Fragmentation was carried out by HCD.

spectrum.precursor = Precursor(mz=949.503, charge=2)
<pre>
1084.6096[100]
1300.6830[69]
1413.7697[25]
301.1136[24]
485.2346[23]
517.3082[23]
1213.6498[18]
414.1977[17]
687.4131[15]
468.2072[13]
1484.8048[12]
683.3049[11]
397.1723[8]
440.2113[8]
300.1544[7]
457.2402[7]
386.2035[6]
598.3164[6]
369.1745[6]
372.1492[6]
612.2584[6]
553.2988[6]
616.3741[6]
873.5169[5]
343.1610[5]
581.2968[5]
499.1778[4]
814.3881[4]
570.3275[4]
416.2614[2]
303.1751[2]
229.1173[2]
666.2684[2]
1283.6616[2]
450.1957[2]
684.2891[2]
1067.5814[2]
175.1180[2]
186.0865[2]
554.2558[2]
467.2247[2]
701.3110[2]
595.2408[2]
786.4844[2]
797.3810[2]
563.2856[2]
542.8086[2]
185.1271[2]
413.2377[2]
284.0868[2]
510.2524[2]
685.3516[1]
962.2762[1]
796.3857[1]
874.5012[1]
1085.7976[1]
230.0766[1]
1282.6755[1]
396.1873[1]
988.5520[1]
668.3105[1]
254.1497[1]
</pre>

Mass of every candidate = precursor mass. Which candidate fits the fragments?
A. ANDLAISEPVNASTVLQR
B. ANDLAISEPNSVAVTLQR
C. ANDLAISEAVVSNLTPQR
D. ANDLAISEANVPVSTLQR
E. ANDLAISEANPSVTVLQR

Answer: B (ANDLAISEPNSVAVTLQR). Series b and y, matched ions: 17 for A, 21 for B, 15 for C, 17 for D and 17 for E.

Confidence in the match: confident, 99%
Assigned peaks:
mz,ion
175.12,y_1
185.13,internal-LA
186.09,b_2
229.12,internal-DL
230.08,internal-ND
284.09,b_3-NH3
300.15,internal-DLA
301.11,b_3
303.18,y_2
343.16,internal-NDL
386.20,a_4
396.19,b_4-H2O
397.17,b_4-NH3
413.24,internal-DLAI
414.20,b_4
416.26,y_3
457.24,a_5
467.22,b_5-H2O
468.21,b_5-NH3
485.23,b_5
517.31,y_4
542.81,y_10^2
570.33,a_6
581.30,b_6-NH3
598.32,b_6
616.37,y_5
685.35,b_7
687.41,y_6
786.48,y_7
796.39,b_8-H2O
814.39,b_8
873.52,y_8
1067.58,y_10-NH3
1084.61,y_10
1213.65,y_11
1282.68,y_12-H2O
1283.66,y_12-NH3
1300.68,y_12
1413.77,y_13
1484.80,y_14